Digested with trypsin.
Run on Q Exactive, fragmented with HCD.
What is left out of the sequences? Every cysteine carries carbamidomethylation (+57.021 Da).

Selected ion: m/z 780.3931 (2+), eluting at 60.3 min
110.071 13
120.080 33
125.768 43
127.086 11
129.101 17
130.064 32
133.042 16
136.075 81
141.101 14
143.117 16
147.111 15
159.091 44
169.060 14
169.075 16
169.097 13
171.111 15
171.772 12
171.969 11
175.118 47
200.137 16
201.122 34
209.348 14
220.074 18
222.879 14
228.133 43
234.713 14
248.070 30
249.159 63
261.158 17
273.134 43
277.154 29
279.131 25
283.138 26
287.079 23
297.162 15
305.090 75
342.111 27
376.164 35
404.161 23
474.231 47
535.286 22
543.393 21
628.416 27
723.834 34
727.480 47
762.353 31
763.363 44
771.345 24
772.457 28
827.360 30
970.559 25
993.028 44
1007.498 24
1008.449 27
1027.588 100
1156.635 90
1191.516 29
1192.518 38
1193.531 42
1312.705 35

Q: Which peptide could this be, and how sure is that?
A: CSGVEGQDVVQLLR
Conf.: 99%

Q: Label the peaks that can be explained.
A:
a1: 133.042
y1: 175.118
a2: 220.074
b2: 248.070
b3-18: 287.079
b3: 305.090
a4: 376.164
b4: 404.161
y5: 628.416
y6: 727.480
y8: 970.559
y9: 1027.588
y10: 1156.635
y12: 1312.705